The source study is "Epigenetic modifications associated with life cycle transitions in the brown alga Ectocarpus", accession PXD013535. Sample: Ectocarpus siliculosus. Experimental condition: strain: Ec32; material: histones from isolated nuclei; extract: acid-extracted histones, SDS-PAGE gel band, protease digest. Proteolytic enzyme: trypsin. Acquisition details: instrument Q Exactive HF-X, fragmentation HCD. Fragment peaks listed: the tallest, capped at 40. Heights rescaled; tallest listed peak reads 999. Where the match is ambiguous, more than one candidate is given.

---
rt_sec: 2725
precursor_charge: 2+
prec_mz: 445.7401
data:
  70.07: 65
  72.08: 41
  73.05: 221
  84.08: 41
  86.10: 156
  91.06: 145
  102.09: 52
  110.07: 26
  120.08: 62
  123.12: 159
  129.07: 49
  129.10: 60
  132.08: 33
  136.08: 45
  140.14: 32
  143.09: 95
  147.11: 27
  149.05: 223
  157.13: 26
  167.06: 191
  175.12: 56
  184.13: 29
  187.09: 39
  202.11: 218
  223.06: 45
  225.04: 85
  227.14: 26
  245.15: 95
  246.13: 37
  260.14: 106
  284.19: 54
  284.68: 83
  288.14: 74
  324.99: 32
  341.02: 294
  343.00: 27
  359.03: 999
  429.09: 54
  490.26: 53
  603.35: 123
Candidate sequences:
* TWLVSER	fairly high, 90%
Modified residues: none; Formula: C40H63N11O12; Share of listed intensity explained: 14%; Backbone bonds with an ion: 3 of 6
Interpreted peaks: 72.08: immonium V, 86.10: immonium L/I, 175.12: y1+, 260.14: a2+, 288.14: b2+, 490.26: y4+, 603.35: y5+